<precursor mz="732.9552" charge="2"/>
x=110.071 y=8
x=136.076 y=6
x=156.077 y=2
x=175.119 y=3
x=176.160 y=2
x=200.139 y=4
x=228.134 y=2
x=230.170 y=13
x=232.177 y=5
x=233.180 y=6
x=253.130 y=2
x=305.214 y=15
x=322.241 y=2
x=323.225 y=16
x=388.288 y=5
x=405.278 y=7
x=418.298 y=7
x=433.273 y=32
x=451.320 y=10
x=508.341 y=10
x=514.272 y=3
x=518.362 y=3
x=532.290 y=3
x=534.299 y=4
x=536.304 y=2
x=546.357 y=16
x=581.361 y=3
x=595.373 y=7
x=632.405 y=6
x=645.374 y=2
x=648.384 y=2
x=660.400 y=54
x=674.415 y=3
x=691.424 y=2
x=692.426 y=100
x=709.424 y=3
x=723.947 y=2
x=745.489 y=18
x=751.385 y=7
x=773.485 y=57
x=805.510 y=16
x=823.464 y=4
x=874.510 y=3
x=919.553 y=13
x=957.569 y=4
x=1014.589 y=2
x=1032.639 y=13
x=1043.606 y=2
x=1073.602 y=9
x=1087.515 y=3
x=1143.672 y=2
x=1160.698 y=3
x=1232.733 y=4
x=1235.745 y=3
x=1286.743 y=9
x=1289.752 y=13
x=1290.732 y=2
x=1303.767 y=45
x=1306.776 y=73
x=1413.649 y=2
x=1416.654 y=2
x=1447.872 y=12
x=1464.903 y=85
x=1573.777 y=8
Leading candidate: (tmtpro)-QLNLPSGK(tmtpro)
Confidence: firm, 99%
Not ruled out: none
Modified residues: a TMTpro tag on the N-terminus and a TMTpro tag on K8
Formula: C53[13C]14H115N13[15N]4O18
Backbone bonds with an ion: 7 of 7
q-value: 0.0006
Protein: Sodium/potassium-transporting ATPase subunit alpha-2 (Atp1a2, P06686)
Location: 554-561
Protein's organism: Rattus norvegicus
Precursor neutral mass: 1463.896 Da
Peptide ends: one end was not made by the enzyme
Residues the ladder does not order: none
Peak identities:
x=110.071 y=8 (?)
x=136.076 y=6 (?)
x=156.077 y=2 (?)
x=175.119 y=3 (?)
x=176.160 y=2 (?)
x=200.139 y=4 (int(LN-CO))
x=228.134 y=2 (int(LN))
x=230.170 y=13 (?)
x=232.177 y=5 (?)
x=233.180 y=6 (?)
x=253.130 y=2 (?)
x=305.214 y=15 (whole tag)
x=322.241 y=2 (?)
x=323.225 y=16 (?)
x=388.288 y=5 (?)
x=405.278 y=7 (a1)
x=418.298 y=7 (?)
x=433.273 y=32 (b1)
x=451.320 y=10 (y1)
x=508.341 y=10 (y2)
x=514.272 y=3 (?)
x=518.362 y=3 (a2)
x=532.290 y=3 (?)
x=534.299 y=4 (?)
x=536.304 y=2 (?)
x=546.357 y=16 (b2)
x=581.361 y=3 (?)
x=595.373 y=7 (y3)
x=632.405 y=6 (a3)
x=645.374 y=2 (?)
x=648.384 y=2 (?)
x=660.400 y=54 (b3)
x=674.415 y=3 (y4-H2O)
x=691.424 y=2 (?)
x=692.426 y=100 (y4)
x=709.424 y=3 (?)
x=723.947 y=2 (parent-H2O^2+)
x=745.489 y=18 (a4)
x=751.385 y=7 (?)
x=773.485 y=57 (b4)
x=805.510 y=16 (y5)
x=823.464 y=4 (?)
x=874.510 y=3 (?)
x=919.553 y=13 (y6)
x=957.569 y=4 (b6)
x=1014.589 y=2 (b7)
x=1032.639 y=13 (y7)
x=1043.606 y=2 (?)
x=1073.602 y=9 (?)
x=1087.515 y=3 (?)
x=1143.672 y=2 (?)
x=1160.698 y=3 (?)
x=1232.733 y=4 (?)
x=1235.745 y=3 (?)
x=1286.743 y=9 (?)
x=1289.752 y=13 (?)
x=1290.732 y=2 (?)
x=1303.767 y=45 (?)
x=1306.776 y=73 (?)
x=1413.649 y=2 (?)
x=1416.654 y=2 (?)
x=1447.872 y=12 (?)
x=1464.903 y=85 (parent)
x=1573.777 y=8 (?)

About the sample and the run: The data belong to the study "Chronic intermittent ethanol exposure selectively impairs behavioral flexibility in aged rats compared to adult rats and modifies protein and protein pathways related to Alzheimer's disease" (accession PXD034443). The sample was prepared from Rattus norvegicus. Cleavage enzyme: trypsin. The experiment used Q Exactive HF as its mass spectrometer.